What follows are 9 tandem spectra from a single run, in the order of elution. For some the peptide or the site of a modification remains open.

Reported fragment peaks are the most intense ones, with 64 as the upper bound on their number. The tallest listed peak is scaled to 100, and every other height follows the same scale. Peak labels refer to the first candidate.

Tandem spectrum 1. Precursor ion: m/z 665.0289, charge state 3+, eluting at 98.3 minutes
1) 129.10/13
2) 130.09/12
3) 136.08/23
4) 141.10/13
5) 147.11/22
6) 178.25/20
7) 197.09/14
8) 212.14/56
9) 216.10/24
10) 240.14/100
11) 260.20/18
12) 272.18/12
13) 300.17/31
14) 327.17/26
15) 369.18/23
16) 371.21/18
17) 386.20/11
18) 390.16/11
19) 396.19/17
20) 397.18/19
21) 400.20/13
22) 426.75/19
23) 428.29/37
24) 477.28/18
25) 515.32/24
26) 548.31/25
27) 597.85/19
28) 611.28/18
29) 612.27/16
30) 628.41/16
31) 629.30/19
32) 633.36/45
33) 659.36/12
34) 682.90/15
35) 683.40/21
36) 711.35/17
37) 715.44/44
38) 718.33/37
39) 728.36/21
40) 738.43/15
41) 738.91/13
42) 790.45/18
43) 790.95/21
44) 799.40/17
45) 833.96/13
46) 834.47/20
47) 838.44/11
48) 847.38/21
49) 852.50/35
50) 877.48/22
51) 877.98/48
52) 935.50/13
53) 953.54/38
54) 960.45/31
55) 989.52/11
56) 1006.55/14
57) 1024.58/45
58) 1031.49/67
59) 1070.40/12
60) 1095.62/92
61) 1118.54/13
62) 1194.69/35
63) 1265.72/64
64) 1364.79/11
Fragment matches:
y1-18 129.10
y1-17 130.09
y1 147.11
a2 212.14
SQ internal 216.10
b2 240.14
y2 260.20
b3 327.17
SQVA internal 386.20
SSSQ internal 390.16
b4-18 396.19
b4-17 397.18
y8(2+) 426.75
y4 428.29
y9(2+) 477.28
y5 515.32
y11(2+) 548.31
y12(2+) 597.85
b6-18 611.28
b6-17 612.27
y6 628.41
b6 629.30
y13(2+) 633.36
precursor-17(3+) 659.36
y14(2+) 682.90
y14(2+)+i 683.40
y7 715.44
b7 728.36
y15-17(2+) 738.43
y16(2+) 790.45
y16(2+)+i 790.95
b8 799.40
y17(2+) 833.96
y17(2+)+i 834.47
y8 852.50
y18(2+) 877.48
y9 953.54
y10 1024.58
y11 1095.62
y12 1194.69
y13 1265.72
y14 1364.79
Top candidate: (+26.02)-VNSSSQVAVAATHSLSPALK
Match confidence: 70%
Neutral mass: 1992.065 Da

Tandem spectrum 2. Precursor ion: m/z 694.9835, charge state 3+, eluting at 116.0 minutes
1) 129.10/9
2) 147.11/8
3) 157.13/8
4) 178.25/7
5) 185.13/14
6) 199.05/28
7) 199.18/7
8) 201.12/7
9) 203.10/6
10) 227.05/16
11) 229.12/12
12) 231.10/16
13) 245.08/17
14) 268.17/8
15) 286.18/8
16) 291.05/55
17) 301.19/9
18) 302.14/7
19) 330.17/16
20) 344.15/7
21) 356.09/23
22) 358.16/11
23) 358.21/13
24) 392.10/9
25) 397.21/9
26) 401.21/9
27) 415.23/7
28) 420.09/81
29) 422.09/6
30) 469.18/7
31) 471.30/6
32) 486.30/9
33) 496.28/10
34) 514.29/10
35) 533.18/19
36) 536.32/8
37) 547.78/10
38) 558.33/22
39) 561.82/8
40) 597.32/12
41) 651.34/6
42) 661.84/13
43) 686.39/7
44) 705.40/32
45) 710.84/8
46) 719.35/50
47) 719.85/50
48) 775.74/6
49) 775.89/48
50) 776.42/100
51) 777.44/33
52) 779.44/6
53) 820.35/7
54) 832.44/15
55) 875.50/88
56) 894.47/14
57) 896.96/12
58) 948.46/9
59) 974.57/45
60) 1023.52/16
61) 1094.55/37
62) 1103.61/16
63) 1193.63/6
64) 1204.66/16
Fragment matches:
y1-18 129.10
y1 147.11
b2-64 227.05
b2 291.05
DEV internal 344.15
b3-64 356.09
IDE internal 358.16
a3 392.10
b3 420.09
b4-64 469.18
b4 533.18
y4 536.32
y9(2+) 547.78
y10(2+) 597.32
y5 651.34
y11(2+) 661.84
y12-17(2+) 710.84
y12(2+) 719.35
y12(2+)+i 719.85
y13(2+) 775.89
y6 779.44
y14(2+) 832.44
y7 894.47
y15(2+) 896.96
y8 1023.52
y9 1094.55
y10 1193.63
Top candidate: C(+39.99)M(+15.99)ELIDEVAEDKDNFKK
Match confidence: 90%
Bond coverage: 13 of 16; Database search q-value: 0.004; From protein: Heat shock protein 90 (hsp-90, Q18688); Neutral mass: 2081.929 Da; Order taken from the database: C1-M2, N14-K16

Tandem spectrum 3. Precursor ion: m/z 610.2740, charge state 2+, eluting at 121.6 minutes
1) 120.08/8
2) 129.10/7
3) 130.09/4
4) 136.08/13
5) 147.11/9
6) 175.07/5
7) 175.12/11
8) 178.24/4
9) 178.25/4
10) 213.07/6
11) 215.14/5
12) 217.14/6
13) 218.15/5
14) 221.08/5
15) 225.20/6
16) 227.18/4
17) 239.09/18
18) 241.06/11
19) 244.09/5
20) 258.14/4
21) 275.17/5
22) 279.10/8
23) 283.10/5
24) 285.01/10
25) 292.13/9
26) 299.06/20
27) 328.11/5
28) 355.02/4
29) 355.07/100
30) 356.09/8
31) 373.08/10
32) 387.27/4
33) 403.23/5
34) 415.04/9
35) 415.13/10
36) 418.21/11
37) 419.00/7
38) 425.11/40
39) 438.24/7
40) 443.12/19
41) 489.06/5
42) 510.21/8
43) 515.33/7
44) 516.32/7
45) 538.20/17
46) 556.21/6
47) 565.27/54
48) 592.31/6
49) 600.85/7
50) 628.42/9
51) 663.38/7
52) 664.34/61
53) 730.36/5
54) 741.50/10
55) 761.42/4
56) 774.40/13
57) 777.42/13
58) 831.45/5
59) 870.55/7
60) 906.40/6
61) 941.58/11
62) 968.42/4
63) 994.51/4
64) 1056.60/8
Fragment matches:
Imm-F 120.08
y1 175.12
a2 213.07
b2 241.06
b3 356.09
a4 415.13
y3 418.21
b4-18 425.11
b4 443.12
b5-18 538.20
b5 556.21
y4 565.27
y5 664.34
y6 777.42
Top candidate: C(+39.99)PDSLVFNER
Match confidence: 75%
Neutral mass: 1218.533 Da

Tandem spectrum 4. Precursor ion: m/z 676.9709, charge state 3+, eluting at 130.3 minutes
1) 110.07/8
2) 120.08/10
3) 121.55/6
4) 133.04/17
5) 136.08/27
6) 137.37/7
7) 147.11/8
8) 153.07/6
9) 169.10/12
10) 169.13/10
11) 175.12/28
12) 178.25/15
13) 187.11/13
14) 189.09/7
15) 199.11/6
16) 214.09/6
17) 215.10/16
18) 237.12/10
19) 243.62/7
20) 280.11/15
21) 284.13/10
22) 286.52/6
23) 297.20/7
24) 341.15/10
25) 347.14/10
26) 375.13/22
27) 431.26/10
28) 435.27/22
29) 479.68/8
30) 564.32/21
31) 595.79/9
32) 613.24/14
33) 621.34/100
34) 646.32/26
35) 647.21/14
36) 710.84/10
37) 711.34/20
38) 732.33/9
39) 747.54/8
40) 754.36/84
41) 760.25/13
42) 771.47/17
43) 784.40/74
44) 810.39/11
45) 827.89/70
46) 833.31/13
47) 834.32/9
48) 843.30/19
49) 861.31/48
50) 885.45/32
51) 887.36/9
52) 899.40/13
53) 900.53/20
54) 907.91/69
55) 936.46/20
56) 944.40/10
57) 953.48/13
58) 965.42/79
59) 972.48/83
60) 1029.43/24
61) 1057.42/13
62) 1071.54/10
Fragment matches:
Imm-F 120.08
Imm-C(cam) 133.04
Imm-Y 136.08
y1 175.12
a2 187.11
ST internal 189.09
TP internal 199.11
b2 215.10
a3 347.14
b3 375.13
y3 435.27
y4 564.32
y5 621.34
y12(2+) 710.84
y13(2+) 754.36
b6 760.25
y6 784.40
y14(2+) 827.89
a7 833.31
b7-18 843.30
b7 861.31
y7 885.45
y15-17(2+) 899.40
y15(2+) 907.91
y16(2+) 965.42
y8 972.48
a9 1029.43
b9 1057.42
y9 1071.54
Top candidate: VDC(+57.02)FSETPVSTYGEFLR plus a sodium ion in place of a proton (+21.982 Da), site not determined
Match confidence: 90%
From protein: Nucleolar protein 56 (nol-56, Q21276); Neutral mass: 2027.891 Da

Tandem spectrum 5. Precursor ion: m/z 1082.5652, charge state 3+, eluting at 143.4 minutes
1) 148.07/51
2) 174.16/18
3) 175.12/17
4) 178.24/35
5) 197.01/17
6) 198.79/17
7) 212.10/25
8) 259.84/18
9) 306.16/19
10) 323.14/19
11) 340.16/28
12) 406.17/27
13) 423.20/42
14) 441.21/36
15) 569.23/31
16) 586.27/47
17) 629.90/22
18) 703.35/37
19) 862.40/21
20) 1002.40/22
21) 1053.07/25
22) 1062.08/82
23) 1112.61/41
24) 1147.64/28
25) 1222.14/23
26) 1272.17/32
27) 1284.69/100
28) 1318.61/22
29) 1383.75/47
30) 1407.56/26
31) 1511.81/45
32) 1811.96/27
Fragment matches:
y1 175.12
b2 212.10
b3-17 323.14
b3 340.16
b4-18 423.20
b4 441.21
b5-18 586.27
b6 703.35
y19-18(2+) 1053.07
y19(2+) 1062.08
y20(2+) 1112.61
y10 1147.64
y23(2+) 1272.17
y11 1284.69
y12 1383.75
y13 1511.81
y16 1811.96
Top candidate: (+26.02)-QGQTYVTAFTPLTSNVQVHTSLEQLSTIR
Match confidence: 40%
Neutral mass: 3244.674 Da

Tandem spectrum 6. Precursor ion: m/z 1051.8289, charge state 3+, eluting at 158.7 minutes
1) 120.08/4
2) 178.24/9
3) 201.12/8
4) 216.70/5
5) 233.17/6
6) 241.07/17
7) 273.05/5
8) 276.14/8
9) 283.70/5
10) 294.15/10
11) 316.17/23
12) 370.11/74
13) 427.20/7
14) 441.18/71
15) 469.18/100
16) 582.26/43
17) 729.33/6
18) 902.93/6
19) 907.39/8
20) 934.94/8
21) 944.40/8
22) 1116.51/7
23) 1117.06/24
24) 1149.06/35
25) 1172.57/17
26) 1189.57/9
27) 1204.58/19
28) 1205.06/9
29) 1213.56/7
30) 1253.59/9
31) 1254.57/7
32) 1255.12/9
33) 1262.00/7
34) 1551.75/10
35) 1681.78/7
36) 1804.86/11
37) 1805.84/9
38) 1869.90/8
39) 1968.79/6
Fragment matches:
Imm-F 120.08
SI internal 201.12
b2 241.07
FQ internal 276.14
y2 294.15
PAF internal 316.17
b3 370.11
a4 441.18
b4 469.18
b5 582.26
b6 729.33
y17-64(2+) 902.93
y17(2+) 934.94
y21-64(2+) 1117.06
y21(2+) 1149.06
y22-17(2+) 1204.58
y10 1253.59
y14 1551.75
y17-64 1804.86
Top candidate: C(+39.99)PEVLFQPAFIGMEGAGIHETTYQSIM(+15.99)K
Match confidence: 40%
Neutral mass: 3152.465 Da

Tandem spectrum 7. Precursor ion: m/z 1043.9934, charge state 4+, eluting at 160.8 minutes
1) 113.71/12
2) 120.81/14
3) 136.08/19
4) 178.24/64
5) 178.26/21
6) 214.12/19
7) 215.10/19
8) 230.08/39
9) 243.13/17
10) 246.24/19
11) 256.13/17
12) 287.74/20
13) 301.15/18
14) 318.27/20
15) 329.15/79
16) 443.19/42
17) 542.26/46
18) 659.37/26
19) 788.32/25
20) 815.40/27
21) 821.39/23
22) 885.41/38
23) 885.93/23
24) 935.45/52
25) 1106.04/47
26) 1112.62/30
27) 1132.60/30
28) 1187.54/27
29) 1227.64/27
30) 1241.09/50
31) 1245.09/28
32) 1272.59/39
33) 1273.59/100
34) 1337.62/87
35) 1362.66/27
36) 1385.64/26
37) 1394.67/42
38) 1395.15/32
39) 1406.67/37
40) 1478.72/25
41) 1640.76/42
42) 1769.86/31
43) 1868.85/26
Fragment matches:
Imm-Y 136.08
VN internal 214.12
DV internal 215.10
b2 230.08
IE internal 243.13
a3 301.15
b3 329.15
b4 443.19
b5 542.26
y5 659.37
b8 815.40
y14(2+) 885.41
y18(2+) 1106.04
y19(2+) 1187.54
b13 1272.59
b13+i 1273.59
y22(2+) 1337.62
b14 1385.64
y11 1406.67
y13 1640.76
Top candidate: NDVNVSSVVDADGLIEGNYDQVVESFDDM(+15.99)ELKEELLR as its M+1 isotope
Match confidence: 85%
Bond coverage: 14 of 36; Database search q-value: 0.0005; From protein: Eukaryotic initiation factor 4A (inf-1, P27639); Neutral mass: 4171.944 Da (M+1 peak); Order taken from the database: N1-D2, S6-V8, V9-G13, E16-N18, D20-V23, S25-F26, D27-K32, E33-R37

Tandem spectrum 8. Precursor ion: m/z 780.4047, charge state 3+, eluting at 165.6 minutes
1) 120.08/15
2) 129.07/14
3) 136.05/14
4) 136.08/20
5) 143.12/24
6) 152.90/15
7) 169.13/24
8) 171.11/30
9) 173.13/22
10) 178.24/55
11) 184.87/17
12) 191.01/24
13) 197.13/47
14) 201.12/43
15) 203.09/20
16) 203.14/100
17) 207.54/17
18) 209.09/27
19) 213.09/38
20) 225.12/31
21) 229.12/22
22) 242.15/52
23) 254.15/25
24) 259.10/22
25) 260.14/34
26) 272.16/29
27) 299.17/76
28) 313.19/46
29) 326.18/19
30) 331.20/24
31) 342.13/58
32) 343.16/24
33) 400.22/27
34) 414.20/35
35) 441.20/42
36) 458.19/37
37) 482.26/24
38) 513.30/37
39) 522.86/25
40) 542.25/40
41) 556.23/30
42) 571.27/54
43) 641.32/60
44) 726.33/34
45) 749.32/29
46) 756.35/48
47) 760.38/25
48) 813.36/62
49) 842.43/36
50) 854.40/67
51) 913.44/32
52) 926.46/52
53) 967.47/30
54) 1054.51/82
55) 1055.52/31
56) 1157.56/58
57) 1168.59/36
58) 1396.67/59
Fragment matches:
a2 173.13
b2 201.12
y2 203.14
ITG-18 internal 254.15
ITG internal 272.16
GLQ internal 299.17
y3-18 313.19
y3 331.20
PDE internal 342.13
IGGD internal 343.16
TGIQ internal 400.22
N(+0.98)GLQ internal 414.20
PDEV internal 441.20
b5 542.25
PDEVN(+0.98) internal 556.23
b6 641.32
b7 756.35
b8 813.36
b9 926.46
b10 1054.51
b14 1396.67
Top candidate: LSPDEVN(+0.98)GLQIGGDVEITGIQLA
Match confidence: 90%
Bond coverage: 10 of 22; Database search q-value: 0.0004; From protein: 32 kDa GBP (lec-2, Q20684); Neutral mass: 2338.192 Da; Order taken from the database: L1-S2, P3-E5, I11-D14, V15-I20, L22-A23

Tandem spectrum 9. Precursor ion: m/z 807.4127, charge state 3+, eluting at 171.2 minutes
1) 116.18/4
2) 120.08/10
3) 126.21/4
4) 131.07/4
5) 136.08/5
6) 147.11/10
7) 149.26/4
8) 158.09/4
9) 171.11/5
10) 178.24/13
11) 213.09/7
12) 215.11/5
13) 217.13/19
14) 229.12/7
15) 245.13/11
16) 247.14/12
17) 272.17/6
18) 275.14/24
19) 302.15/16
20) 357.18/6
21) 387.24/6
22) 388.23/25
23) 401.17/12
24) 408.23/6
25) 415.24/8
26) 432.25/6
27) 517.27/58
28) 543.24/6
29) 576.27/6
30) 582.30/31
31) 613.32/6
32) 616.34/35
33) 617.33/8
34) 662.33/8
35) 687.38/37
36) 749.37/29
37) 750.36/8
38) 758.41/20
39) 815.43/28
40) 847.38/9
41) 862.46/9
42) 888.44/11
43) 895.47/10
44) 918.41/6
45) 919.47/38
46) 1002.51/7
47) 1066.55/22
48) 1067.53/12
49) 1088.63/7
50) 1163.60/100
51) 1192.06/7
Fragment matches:
Imm-F 120.08
y1 147.11
VA internal 171.11
PF-28 internal 217.13
EV internal 229.12
PF internal 245.13
a2 247.14
b2 275.14
PFG internal 302.15
AGID internal 357.18
b3 388.23
GIDD internal 401.17
PFGI internal 415.24
y4 432.25
b4 517.27
y11(2+) 582.30
b5 616.34
y6 662.33
b6 687.38
y7 749.37
b7 758.41
b8 815.43
y8 862.46
y9 919.47
y10 1066.55
y11 1163.60
Top candidate: (+26.02)-TFLEVAAGIDDVPFGISTEDAVK
Match confidence: 90%
Bond coverage: 15 of 22; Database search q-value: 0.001; From protein: Protein disulfide-isomerase 2 (pdi-2, Q17770); Neutral mass: 2419.216 Da; Order taken from the database: T1-F2, I9-V12, T18-E19, D20-V22

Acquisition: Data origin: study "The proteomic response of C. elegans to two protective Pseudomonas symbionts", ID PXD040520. The origin of the sample is Caenorhabditis elegans. About 1,500 worms per replicate were lysed with SDS/guanidinium buffer, sonicated with glass beads, reduced, alkylated and digested by SP3. Label-free DDA HCD nanoLC-MS/MS used a 2 h gradient on a 50 cm C18 column with an Orbitrap Fusion Lumos. Sample conditions: material: whole body; genotype: wild type; treatment: Escherichia coli OP50 (control); time: 12 h post L4 (young adult); medium: peptone-free medium plates. Enzyme used for proteolysis: trypsin. Acquisition details: instrument Orbitrap Fusion Lumos, fragmentation HCD.